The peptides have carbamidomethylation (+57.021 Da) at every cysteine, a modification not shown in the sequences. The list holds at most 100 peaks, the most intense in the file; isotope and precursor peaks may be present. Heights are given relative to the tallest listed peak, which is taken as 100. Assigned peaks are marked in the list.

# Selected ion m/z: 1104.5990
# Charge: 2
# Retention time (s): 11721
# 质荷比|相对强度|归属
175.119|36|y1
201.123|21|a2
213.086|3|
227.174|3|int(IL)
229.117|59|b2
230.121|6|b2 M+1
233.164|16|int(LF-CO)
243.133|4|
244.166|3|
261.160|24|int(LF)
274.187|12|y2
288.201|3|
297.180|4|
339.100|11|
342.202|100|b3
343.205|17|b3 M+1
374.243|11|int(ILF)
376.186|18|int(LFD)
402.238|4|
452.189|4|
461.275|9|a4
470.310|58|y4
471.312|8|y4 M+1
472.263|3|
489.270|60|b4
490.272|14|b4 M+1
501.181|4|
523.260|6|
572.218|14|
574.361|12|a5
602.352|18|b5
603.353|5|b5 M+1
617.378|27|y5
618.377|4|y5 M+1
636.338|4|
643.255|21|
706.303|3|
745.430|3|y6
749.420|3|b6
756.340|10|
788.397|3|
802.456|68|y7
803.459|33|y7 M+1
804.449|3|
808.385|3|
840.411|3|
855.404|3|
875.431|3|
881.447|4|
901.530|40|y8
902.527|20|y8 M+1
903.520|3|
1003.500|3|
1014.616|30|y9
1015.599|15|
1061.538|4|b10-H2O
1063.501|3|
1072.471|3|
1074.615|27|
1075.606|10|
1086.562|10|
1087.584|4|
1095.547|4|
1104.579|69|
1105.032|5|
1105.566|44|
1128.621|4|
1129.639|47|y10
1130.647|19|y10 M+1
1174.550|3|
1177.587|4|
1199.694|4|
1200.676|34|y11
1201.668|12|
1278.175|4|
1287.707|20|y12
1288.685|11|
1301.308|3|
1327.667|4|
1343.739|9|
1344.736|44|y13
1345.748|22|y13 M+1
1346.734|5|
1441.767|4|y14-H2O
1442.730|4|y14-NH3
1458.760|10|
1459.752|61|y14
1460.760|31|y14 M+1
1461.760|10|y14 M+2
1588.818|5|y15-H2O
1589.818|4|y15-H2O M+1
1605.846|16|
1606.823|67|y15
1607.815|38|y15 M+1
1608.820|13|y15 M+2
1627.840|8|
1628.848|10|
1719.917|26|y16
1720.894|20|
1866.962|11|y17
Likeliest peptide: DILFLFDGSAN[Deamidated]LVGQFPVVR
Estimated confidence: 90%
Theoretical neutral mass: 2207.1627 Da; Precursor error: +9.4 ppm; Intensity explained: 73%; Bonds covered: 17 of 19; Protein: Collagen alpha-3(VI) chain (COL6A3, P12111)

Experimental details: Species: Homo sapiens. The sample: material: colon mucosal biopsy (sigmoid colon); clinical group: healthy; treatment: formalin-fixed paraffin-embedded; time: 30 min at room temperature before stabilization; method: label-free nanoLC-MS/MS, Q Exactive Plus, positive HCD. The protease used was trypsin. Note that fragmentation was by HCD.